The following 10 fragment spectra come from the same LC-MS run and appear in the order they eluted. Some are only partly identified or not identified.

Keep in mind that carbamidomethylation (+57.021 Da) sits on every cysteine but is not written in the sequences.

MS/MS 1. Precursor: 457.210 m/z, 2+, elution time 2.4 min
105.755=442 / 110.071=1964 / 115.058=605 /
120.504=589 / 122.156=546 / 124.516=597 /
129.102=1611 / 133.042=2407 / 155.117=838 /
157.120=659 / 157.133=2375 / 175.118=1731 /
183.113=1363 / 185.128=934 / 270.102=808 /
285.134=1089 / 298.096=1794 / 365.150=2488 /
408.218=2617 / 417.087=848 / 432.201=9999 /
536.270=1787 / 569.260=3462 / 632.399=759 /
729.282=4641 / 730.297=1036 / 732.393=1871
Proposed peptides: none found

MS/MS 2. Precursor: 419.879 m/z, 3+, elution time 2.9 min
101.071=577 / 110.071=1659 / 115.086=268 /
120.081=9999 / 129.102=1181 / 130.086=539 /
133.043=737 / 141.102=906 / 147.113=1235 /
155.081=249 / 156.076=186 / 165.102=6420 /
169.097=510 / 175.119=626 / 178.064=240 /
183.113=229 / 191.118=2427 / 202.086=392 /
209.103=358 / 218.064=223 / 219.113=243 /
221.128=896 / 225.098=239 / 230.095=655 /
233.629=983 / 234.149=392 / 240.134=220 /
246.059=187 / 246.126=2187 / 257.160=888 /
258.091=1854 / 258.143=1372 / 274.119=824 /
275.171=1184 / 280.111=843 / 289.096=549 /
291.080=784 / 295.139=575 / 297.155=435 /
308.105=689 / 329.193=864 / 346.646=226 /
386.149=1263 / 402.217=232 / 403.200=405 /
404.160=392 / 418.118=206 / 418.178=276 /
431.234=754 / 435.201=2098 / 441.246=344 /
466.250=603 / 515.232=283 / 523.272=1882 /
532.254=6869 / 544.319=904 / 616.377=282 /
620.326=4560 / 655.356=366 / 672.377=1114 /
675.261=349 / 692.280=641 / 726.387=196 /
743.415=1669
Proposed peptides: no confident match

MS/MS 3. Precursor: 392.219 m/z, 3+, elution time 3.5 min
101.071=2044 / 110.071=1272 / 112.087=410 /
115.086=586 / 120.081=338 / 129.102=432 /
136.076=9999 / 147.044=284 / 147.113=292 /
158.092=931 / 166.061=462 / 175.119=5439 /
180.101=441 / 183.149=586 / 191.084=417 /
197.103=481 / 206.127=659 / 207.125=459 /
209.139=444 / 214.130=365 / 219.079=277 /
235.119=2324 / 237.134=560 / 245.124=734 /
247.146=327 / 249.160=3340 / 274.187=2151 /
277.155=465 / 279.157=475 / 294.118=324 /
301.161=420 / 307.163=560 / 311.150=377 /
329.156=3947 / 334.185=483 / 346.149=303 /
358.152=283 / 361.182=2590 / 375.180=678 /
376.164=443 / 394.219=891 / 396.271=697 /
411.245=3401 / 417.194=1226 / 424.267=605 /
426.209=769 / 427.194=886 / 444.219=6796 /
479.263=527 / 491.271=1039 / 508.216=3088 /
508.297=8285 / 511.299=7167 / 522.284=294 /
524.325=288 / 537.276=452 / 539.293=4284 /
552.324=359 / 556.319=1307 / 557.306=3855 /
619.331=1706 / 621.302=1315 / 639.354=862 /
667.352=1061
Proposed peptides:
#1 DGRPLQPHVR (confident, 99%)
Mods: none
Chemical formula: C50H83N19O14
Backbone bonds with an ion: 7 of 9
Interpreted peaks: 101.071 = immonium Q; 110.071 = immonium H; 112.087 = immonium R-NH3; 158.092 = y1-NH3; 175.119 = y1; 206.127 = y3++; 274.187 = y2; 301.161 = a3; 329.156 = b3; 334.185 = int. PHV; 394.219 = y3-NH3; 411.245 = y3; 424.267 = int. GRPL; 426.209 = b4; 491.271 = y4-NH3; 508.297 = y4; 511.299 = a5; 539.293 = b5; 619.331 = y5-NH3; 639.354 = a6; 667.352 = b6

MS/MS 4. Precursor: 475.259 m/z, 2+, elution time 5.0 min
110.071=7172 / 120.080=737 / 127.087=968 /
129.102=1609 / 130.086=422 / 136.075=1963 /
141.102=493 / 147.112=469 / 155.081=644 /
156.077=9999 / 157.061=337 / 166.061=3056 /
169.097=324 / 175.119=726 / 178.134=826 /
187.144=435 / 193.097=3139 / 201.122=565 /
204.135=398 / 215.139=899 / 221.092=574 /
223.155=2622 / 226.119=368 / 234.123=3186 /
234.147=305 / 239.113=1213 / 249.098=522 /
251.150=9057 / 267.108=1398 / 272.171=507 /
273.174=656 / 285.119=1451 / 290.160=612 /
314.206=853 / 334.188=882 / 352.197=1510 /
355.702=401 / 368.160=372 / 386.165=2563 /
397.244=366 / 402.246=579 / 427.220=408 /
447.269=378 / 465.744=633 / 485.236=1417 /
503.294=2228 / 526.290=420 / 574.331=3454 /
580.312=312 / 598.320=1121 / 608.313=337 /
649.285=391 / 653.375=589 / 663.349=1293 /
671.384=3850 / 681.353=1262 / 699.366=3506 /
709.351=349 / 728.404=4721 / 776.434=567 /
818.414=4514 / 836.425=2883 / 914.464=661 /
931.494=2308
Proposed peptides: unknown

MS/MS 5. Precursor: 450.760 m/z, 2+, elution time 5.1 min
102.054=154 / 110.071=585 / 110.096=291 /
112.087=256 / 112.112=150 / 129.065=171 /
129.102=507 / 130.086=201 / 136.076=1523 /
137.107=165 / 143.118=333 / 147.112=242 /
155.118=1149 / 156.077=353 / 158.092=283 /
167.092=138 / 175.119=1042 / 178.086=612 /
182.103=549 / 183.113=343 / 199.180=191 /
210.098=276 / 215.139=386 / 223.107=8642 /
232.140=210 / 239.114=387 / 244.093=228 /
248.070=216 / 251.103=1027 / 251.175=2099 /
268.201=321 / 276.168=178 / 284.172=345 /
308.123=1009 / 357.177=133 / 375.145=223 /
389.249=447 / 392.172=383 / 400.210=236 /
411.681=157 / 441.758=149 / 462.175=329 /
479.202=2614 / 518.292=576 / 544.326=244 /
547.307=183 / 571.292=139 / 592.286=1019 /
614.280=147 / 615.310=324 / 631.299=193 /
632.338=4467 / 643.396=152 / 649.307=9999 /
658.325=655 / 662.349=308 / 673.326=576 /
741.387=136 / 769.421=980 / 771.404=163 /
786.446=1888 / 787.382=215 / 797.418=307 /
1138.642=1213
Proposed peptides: not identified
Seems to contain ions of: SYGLSCGR, 2+, precursor 450.21. Ions: 175.119 = y1; 232.140 = y2; 251.103 = b2; 308.123 = b3; 392.172 = y3; 479.202 = y4; 592.286 = y5; 649.307 = y6

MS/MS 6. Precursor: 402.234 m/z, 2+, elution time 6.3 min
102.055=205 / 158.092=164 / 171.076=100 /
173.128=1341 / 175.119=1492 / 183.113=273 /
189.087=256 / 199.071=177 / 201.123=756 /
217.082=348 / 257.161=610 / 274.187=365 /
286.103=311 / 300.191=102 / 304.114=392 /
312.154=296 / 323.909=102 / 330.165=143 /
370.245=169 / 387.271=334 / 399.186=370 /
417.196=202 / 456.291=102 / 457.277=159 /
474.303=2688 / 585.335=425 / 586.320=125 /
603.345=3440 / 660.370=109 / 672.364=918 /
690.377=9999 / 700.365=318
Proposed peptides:
#1 ISESLVR (probable, 95%)
Mods: none
Chemical formula: C34H62N10O12
Backbone bonds with an ion: 6 of 6
Interpreted peaks: 102.055 = immonium E; 158.092 = y1-NH3; 173.128 = a2; 175.119 = y1; 183.113 = b2-H2O; 189.087 = int. SE-CO; 199.071 = int. SE-H2O; 201.123 = b2; 217.082 = int. SE; 257.161 = y2-NH3; 274.187 = y2; 286.103 = int. SES-H2O; 300.191 = int. SLV; 304.114 = int. SES; 312.154 = b3-H2O; 330.165 = b3; 370.245 = y3-NH3; 387.271 = y3; 399.186 = b4-H2O; 417.196 = b4; 456.291 = y4-H2O; 457.277 = y4-NH3; 474.303 = y4; 585.335 = y5-H2O; 586.320 = y5-NH3; 603.345 = y5; 672.364 = y6-H2O; 690.377 = y6

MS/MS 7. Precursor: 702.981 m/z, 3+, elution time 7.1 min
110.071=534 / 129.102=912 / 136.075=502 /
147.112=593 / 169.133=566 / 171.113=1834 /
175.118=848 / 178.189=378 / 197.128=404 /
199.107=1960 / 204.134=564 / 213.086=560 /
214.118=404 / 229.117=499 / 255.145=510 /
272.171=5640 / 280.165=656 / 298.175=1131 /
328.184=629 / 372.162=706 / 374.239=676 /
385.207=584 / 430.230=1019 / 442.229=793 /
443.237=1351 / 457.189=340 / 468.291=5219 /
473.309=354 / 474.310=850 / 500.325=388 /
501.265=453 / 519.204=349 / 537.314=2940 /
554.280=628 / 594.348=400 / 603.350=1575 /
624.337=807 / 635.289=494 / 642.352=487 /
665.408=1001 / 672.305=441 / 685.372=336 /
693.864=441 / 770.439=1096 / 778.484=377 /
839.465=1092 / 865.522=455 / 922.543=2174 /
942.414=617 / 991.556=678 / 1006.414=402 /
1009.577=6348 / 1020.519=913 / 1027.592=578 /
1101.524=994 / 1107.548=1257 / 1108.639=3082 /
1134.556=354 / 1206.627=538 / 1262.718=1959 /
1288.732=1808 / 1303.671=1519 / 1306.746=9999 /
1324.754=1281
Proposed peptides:
#1 AYHM(ox)VCLDPDMEKAPEGK (probable, 90%)
Mods: oxidation on M4
Chemical formula: C89H139N23O30S3
Backbone bonds with an ion: 7 of 17
Interpreted peaks: 110.071 = immonium H; 129.102 = y1-H2O; 136.075 = immonium Y; 147.112 = y1; 204.134 = y2; 372.162 = b3; 430.230 = y4; 501.265 = y5; 519.204 = b4; 942.414 = b8-CH4SO; 1006.414 = b8; 1101.524 = y10

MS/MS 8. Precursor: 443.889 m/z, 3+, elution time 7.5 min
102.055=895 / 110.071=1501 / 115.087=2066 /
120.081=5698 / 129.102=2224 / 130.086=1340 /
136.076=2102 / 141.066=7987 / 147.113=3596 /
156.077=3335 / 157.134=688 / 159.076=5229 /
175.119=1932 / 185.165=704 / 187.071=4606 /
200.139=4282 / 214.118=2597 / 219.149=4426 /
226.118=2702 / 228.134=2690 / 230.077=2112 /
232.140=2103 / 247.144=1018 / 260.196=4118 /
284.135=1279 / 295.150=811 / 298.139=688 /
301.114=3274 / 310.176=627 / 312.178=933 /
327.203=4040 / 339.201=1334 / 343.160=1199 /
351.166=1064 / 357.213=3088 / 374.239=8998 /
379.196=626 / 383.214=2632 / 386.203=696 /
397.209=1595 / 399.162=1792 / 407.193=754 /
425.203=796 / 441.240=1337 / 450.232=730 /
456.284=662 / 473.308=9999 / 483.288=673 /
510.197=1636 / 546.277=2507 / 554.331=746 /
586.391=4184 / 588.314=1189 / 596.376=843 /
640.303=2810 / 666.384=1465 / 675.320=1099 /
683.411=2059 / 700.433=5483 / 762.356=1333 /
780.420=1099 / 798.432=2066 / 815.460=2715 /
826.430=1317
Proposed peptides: no reliable match

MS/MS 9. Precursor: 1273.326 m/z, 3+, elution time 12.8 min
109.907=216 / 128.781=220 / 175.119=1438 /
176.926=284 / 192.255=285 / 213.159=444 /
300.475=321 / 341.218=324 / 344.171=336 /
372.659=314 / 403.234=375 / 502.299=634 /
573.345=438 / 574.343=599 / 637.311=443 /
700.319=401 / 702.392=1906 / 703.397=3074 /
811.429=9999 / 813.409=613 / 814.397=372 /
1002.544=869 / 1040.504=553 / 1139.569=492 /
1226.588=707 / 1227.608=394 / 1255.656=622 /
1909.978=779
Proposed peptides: none found

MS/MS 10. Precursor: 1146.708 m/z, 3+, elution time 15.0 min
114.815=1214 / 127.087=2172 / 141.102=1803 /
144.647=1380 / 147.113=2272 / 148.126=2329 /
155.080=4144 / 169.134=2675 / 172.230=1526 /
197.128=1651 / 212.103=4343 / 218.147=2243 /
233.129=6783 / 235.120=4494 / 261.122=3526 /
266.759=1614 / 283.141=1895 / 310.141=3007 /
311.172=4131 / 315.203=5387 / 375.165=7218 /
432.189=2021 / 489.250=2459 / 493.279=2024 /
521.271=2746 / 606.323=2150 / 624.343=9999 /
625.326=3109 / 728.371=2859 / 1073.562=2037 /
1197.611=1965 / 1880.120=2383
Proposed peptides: unknown

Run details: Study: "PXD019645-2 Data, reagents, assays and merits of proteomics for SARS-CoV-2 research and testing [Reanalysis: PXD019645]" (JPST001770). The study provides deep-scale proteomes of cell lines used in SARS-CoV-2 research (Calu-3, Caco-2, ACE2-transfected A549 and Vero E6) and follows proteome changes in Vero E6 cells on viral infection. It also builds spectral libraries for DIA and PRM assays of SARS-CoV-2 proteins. Cell line proteomes, deep-scale with peptide fractionation; LC-MS/MS on an Orbitrap Fusion Lumos; reanalysed with MaxQuant. Enzyme used for proteolysis: trypsin. Spectra were acquired on Orbitrap Fusion Lumos.